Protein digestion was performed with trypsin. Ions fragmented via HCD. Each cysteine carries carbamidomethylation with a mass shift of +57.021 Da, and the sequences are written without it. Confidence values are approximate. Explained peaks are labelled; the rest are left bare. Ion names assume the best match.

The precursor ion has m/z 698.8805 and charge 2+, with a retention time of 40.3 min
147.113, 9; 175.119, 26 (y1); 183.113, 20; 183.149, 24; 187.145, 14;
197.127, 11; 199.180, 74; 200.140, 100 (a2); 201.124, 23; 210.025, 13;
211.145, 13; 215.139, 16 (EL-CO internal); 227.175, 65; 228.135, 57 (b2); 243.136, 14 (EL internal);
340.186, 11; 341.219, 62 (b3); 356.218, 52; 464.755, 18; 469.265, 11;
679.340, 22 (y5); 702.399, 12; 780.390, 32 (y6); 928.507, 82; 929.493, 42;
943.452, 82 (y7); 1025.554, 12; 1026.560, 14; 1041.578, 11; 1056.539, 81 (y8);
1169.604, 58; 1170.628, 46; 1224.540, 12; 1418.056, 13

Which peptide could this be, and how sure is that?
NLLLYTFELDR
Est. probability: 99%
Likely interfering peptide: LLEIPEALEELK (2+, m/z 698.90): y1 147.113, b2 227.175, b3 356.218, y6 702.399, y9 1041.578, y10 1170.628